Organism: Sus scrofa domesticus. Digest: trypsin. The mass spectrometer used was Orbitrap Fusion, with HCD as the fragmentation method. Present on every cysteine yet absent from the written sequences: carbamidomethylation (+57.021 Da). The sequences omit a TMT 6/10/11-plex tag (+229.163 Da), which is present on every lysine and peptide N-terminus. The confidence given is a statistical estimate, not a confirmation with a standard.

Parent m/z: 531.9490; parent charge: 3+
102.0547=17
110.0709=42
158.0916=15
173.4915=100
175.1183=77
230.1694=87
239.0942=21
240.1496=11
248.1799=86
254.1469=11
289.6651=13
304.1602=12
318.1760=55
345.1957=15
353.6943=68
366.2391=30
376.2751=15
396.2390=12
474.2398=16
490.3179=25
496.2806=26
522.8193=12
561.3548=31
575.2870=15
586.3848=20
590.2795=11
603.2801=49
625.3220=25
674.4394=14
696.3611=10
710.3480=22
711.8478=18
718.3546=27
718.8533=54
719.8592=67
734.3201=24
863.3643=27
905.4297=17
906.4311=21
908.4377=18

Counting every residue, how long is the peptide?
Residue count: 9.

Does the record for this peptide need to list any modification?
Negative.

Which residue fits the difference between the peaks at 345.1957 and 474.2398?
The distance between the peaks is 129.0441, which fits the residue mass of glutamate (E), 129.0426.

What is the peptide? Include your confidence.
DEEMEQAKR
Probability correct: 0.99
Alternatives: none

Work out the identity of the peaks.
102.0547  E immonium
158.0916  y1-NH3
175.1183  y1
230.1694  tag ion
345.1957  b1
366.2391  y4++
474.2398  b2
496.2806  y6++
575.2870  a3
586.3848  y3-NH3
603.2801  b3
625.3220  y8++
734.3201  b4
863.3643  b5

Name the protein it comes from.
Myosin-7 (MYH7, P79293), residues 1580 to 1588 (shared; other genes: 17).

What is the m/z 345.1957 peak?
You are looking at b1 at m/z 345.1957, which corresponds to the first residue (D), charge 1+.

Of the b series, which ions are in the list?
b1, b2, b3, b4 and b5.